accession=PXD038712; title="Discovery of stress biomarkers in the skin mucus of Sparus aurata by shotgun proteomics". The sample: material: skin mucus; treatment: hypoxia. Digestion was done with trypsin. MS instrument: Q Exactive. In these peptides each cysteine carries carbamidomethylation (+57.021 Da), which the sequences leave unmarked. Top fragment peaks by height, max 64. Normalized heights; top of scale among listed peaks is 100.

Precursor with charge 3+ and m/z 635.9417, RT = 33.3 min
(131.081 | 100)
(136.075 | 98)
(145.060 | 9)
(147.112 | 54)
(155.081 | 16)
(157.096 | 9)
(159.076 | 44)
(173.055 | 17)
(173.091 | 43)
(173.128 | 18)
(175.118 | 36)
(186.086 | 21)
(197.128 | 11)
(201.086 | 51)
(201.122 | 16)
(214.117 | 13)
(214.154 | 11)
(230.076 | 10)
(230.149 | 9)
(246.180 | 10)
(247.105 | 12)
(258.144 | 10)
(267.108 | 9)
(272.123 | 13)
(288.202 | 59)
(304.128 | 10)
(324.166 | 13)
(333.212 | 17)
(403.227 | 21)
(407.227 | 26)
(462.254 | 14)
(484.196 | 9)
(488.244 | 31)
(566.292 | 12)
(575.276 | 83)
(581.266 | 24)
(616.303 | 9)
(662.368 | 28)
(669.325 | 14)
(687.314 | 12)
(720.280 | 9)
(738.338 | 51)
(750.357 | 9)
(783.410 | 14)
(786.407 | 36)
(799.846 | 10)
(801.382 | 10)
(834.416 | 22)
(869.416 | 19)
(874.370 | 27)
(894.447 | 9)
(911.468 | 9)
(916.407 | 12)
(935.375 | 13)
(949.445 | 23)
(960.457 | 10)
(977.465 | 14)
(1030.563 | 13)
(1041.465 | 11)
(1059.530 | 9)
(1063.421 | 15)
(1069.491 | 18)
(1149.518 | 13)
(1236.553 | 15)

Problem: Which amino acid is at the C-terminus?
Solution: K (lysine).

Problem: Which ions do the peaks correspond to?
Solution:
  147.112 y1
  246.180 y2
  333.212 y3
  462.254 y4
  662.368 y6
  834.416 y8
  949.445 y9
  1149.518 y11
  1236.553 y12
  687.314 y13^2
  874.370 y16^2
  159.076 b2
  799.846 y15-18^2
  131.081 a2

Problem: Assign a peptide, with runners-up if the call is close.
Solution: SAMENHSAEDGDSLESVK
Probability: 99%
Close rivals: none found

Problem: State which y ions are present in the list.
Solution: y1, y2, y3, y4, y6, y8, y9, y11, y12, y13 and y16.